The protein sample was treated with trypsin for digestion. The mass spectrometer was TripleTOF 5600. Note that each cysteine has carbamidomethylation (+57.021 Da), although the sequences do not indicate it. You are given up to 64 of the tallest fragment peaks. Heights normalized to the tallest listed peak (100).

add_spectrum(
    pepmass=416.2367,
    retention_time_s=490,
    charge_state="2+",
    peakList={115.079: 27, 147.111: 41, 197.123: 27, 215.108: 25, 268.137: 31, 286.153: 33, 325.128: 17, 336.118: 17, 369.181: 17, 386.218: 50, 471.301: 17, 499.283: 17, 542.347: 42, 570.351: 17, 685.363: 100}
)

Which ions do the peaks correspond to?
| m/z | ion |
|---|---|
| 147.111 | y1 +K |
| 386.218 | b3 +RQT |
| 499.283 | b4 +L |
| 570.351 | b5 +A |
| 685.363 | b6 +D |
| 268.137 | b2-NH3 |
| 369.181 | b3-NH3 |
| 471.301 | a4 |
| 542.347 | a5 |

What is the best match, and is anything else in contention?
RQTLADK
Certainty: 0.99
Other candidates: none

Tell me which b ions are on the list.
b3, b4, b5 and b6.

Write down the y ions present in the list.
y1.

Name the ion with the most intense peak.
m/z 685.363 corresponds to b6, i.e. the first 6 residues (RQTLAD), charge 1+.

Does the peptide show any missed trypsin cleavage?
Yes, 1; the enzyme did not cut after R1.